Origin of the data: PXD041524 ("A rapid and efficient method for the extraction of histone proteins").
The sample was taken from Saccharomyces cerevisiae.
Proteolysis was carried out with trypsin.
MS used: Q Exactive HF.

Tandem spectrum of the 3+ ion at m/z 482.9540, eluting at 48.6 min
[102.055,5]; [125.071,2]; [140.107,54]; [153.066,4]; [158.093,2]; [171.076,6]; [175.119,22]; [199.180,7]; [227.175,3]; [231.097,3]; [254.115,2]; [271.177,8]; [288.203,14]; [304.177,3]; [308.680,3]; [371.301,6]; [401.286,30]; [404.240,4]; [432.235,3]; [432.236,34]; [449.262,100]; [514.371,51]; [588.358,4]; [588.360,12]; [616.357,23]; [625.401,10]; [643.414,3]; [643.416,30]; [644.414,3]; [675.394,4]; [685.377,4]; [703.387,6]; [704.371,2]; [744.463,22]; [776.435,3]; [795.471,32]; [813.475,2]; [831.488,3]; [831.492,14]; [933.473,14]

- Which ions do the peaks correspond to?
  y1 +R	175.119
y2 +I	288.203
y3 +L	401.286
y4 +L	514.371
y5 +E	643.414
y6 +T	744.463
y7 +S	831.492
b2 +RF	304.177
b3 +Q	432.235
b4 +K[Propionyl]	616.357
b4(2+)	308.680
b5 +S	703.387
b7 +TE	933.473
y1-17	158.093
y2-17	271.177
y5-18	625.401
y7-18	813.475
b5-18	685.377
a3	404.240
a4	588.360
a5	675.394
int. LL-28	199.180
int. LL	227.175
int. TE	231.097
imm(E)	102.055

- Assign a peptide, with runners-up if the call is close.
  RFQK[Propionyl]STELLIR, probability 90%

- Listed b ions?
  b2, b3, b4, b5 and b7.